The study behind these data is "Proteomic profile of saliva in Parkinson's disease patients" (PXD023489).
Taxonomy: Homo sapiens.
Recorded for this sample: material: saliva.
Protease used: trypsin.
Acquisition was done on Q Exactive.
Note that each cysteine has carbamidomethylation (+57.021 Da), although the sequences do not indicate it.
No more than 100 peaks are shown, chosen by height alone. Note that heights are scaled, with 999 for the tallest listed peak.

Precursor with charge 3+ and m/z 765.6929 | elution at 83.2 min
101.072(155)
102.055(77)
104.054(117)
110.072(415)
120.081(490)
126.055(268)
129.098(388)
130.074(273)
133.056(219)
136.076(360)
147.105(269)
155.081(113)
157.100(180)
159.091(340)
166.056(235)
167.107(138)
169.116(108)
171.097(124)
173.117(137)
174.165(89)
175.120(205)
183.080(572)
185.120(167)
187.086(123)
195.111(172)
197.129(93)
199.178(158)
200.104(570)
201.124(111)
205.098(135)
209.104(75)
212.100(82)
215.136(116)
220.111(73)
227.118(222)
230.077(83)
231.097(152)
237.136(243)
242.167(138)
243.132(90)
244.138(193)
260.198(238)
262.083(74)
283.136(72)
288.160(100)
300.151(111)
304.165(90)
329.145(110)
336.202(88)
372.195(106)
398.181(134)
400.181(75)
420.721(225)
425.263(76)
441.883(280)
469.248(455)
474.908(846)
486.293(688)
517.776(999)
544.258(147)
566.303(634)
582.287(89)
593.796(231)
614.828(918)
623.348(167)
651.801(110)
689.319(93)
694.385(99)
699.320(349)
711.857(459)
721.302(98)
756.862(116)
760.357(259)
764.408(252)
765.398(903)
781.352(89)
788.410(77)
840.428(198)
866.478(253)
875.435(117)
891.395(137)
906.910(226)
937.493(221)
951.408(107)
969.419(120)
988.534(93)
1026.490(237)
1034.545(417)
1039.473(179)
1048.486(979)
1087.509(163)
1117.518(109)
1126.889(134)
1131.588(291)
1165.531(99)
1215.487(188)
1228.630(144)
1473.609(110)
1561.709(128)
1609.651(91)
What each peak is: {"101.072": "imm Q", "102.055": "imm E", "110.072": "imm H", "120.081": "imm F", "159.091": "imm W", "183.080": "b2-NH3", "200.104": "b2", "260.198": "y2", "398.181": "internal PWN", "486.293": "y4", "623.348": "y5", "694.385": "y6", "721.302": "internal PWNHGE", "781.352": "y14^2", "866.478": "y8", "906.910": "y16^2", "1026.490": "y9", "1039.473": "y18-H2O^2", "1048.486": "y18^2", "1561.709": "y14"}
Suggested sequence: AQPWNHGETFTCTAAHPELK, 90%
Calculated mass: 2294.0539 Da
Error: +1.3 ppm
Share of listed intensity explained: 27%
Observed mass: 2294.057 Da
Peptide ends: one end was not made by the enzyme
Order not fixed by the main ion series: A1-Q2, P3-W4, N5-H6, G7-T11, T13-A14, P17-E18, L19-K20